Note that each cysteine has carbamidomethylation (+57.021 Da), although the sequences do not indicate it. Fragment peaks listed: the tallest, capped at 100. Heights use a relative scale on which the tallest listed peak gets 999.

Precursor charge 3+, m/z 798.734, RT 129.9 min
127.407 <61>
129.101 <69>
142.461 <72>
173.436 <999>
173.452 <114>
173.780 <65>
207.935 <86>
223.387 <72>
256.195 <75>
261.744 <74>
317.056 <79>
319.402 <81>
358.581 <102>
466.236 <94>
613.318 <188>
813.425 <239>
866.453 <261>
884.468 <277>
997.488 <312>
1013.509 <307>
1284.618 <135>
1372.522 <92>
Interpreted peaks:
| m/z | ion |
|---|---|
| 466.236 | y3 |
| 613.318 | y4 |
| 813.425 | y6 |
| 866.453 | b9 |
| 884.468 | y7 |
| 997.488 | b10 |
| 1013.509 | y8 |
| 1284.618 | y11 |
Call: QRPALGDAGMLDGVEASLFYQR 90%
PTMs: none
Elemental formula: C104H164N30O33S
Share of listed intensity explained: 47%
Source protein: Centriolar satellite-associated tubulin polyglutamylase complex regulator 1 (Cstpp1, Q8BHR8)
Position in protein: 184-205
Order not shown by the fragments: Q1-G9, D12-V14, S17-L18, Y20-R22

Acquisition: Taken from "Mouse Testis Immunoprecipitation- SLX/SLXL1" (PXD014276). Organism of origin: Mus musculus. Recorded for this sample: material: testis lysate; treatment: SLX/SLXL1 antibody immunoprecipitation. Cleavage enzyme: trypsin. Fragmentation type: HCD.